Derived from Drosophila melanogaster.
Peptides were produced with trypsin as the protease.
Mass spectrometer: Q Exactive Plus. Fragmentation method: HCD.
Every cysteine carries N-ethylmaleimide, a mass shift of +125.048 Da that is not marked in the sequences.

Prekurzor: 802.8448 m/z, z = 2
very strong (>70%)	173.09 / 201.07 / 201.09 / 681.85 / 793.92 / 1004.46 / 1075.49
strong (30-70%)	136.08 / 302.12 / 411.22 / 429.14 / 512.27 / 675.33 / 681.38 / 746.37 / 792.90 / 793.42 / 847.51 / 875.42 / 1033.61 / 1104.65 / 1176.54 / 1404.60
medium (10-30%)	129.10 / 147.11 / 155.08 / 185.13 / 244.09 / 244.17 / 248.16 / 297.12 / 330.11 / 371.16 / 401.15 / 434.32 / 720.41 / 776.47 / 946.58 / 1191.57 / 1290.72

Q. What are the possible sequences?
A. AECTAEEAYTYTK
Confidence in the match: 99%
Competing matches: none in contention

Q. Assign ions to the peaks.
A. 147.11 (y1); 248.16 (y2); 411.22 (y3); 512.27 (y4); 675.33 (y5); 746.37 (y6); 875.42 (y7); 1004.46 (y8); 1075.49 (y9); 1176.54 (y10); 1404.60 (y11); 201.09 (b2); 429.14 (b3); 129.10 (y1-H2O); 173.09 (a2); 401.15 (a3); 302.12 (int. CT-CO); 330.11 (int. CT); 136.08 (imm. Y)

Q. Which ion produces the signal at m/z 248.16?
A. That peak, m/z 248.16, is y2: the last 2 residues (TK), charge 1+.

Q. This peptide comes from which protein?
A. Malic enzyme (Men, Q9NIW2), residues 618 to 630 (other genes whose proteins hold it: 8).

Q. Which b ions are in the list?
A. b2 and b3.